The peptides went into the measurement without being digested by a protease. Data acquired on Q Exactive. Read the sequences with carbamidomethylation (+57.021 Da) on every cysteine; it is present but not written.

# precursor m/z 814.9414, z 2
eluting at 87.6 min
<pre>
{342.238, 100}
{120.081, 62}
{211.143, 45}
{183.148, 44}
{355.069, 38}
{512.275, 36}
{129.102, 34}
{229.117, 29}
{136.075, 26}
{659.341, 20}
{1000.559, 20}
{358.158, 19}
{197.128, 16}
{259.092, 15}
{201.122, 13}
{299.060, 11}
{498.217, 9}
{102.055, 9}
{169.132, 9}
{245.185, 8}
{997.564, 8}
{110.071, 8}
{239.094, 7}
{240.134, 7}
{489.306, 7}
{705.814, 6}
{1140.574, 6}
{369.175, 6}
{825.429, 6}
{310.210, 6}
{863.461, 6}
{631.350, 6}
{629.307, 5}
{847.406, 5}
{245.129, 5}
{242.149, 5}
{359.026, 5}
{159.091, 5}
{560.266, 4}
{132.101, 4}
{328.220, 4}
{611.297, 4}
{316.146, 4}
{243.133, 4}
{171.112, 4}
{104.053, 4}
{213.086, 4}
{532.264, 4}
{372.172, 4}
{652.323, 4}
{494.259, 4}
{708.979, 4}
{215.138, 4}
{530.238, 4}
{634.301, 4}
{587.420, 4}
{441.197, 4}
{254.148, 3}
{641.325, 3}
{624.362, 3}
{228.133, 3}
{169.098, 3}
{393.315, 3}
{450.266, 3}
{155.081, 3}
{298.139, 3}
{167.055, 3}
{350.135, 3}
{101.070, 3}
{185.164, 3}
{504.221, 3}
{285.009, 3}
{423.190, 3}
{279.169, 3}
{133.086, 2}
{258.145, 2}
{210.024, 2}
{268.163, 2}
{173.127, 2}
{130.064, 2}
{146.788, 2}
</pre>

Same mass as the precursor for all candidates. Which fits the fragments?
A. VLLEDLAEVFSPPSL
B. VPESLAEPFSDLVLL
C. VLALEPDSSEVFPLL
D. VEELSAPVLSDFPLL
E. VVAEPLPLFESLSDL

VEELSAPVLSDFPLL (D).

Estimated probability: 99%
Fragment matches: 102.055 imm(E); 120.081 imm(F); 132.101 y1; 201.122 a2; 229.117 b2; 245.185 y2; 268.163 internal APV; 298.139 internal LSD-H2O; 310.210 internal PVL; 316.146 internal LSD; 342.238 y3; 350.135 internal SDF; 358.158 b3; 372.172 internal EEL; 489.306 y4; 611.297 b6-H2O; 629.307 b6; 659.341 internal PVLSDF; 825.429 b8; 1000.559 y9; 1140.574 b11